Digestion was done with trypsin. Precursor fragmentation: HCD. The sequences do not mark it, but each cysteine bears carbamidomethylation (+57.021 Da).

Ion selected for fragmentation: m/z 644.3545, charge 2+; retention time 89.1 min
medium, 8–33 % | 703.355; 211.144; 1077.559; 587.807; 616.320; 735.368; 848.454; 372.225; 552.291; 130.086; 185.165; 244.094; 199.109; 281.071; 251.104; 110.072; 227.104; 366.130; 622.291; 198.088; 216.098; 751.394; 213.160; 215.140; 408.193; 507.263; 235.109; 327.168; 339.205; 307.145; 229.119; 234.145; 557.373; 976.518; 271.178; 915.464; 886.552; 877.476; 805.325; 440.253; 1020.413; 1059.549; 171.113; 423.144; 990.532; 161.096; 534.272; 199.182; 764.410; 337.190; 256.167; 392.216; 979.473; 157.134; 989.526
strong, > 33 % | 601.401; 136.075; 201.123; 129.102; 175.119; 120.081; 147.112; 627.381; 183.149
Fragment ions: y1 = 147.11; y2 = 307.15; y3 = 408.19; y4 = 507.26; y5 = 622.29; y6 = 735.37; y7 = 848.45; y8 = 976.52; y9 = 1077.56; y10^2 = 587.81; b2 = 211.14; b4 = 440.25; y1-H2O = 129.10; y1-NH3 = 130.09; y9-H2O = 1059.55; b7-NH3 = 764.41; a2 = 183.15; internal-PTQ = 327.17
Assignment: LPTQLLDVTCK [0.99]
Formula: C56H98N14O18S
Theoretical neutral mass: 1286.6904 Da
Precursor mass error: +3.1 ppm
Backbone bonds with an ion: 10 of 10
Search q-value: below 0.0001
Observed mass: 1286.694 Da
Residues whose order the peaks leave open: none